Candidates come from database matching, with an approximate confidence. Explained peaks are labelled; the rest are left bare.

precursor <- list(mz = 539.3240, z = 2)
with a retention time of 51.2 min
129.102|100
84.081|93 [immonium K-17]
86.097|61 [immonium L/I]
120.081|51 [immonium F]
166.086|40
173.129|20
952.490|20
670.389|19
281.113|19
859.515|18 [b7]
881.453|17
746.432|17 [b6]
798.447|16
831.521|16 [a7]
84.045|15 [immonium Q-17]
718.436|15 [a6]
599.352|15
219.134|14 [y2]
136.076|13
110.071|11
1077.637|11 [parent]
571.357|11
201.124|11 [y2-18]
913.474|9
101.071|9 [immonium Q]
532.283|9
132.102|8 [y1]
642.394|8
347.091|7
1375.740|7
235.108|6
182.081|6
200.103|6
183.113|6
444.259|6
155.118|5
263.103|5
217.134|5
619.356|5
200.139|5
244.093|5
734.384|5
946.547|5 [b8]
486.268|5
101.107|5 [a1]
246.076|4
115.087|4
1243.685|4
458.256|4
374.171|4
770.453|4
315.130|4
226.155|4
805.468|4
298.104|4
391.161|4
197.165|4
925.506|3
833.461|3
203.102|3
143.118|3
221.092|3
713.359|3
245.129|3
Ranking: {"KSRVQFLSL": "45%", "KARNYLLSL": "40%"}

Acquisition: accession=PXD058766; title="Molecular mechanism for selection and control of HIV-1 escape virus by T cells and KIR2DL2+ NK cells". The study covers Homo sapiens and Human immunodeficiency virus 1. Experimental condition: strain: CD4.221-C*12:02; material: B lymphoblastoid cells; treatment: HIV-1 NL4-3 PolV472A infection; genotype: virus Pol V472A mutant; time: 3 days post infection; extract: HLA class I peptides (W6/32 immunoprecipitation); fraction: even fraction pool. The experiment did not involve protease digestion of the sample. The peptides were measured on Q Exactive HF.